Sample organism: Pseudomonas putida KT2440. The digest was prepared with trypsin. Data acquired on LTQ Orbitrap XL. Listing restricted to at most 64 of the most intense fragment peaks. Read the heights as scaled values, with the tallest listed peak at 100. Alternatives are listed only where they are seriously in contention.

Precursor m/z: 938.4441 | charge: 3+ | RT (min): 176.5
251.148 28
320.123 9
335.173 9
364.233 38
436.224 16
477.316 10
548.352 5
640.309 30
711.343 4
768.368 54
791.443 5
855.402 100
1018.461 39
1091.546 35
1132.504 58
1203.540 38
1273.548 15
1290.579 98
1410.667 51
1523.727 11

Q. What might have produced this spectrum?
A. LHLIANENGEFDGISANYSGAGFTGMK
Confidence: firm, 99%
Close rivals: none close

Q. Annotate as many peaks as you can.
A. b2 (251.148) | internal-FDG (320.123) | y3 (335.173) | b3 (364.233) | y4 (436.224) | b4 (477.316) | b5 (548.352) | y6 (640.309) | y7 (711.343) | y8 (768.368) | b7 (791.443) | y9 (855.402) | y10 (1018.461) | b10 (1091.546) | y11 (1132.504) | y12 (1203.540) | y13-17 (1273.548) | y13 (1290.579) | b13 (1410.667) | b14 (1523.727)

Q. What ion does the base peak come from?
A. For m/z 855.402, the assignment is y9: the last 9 residues (SGAGFTGMK), charge 1+.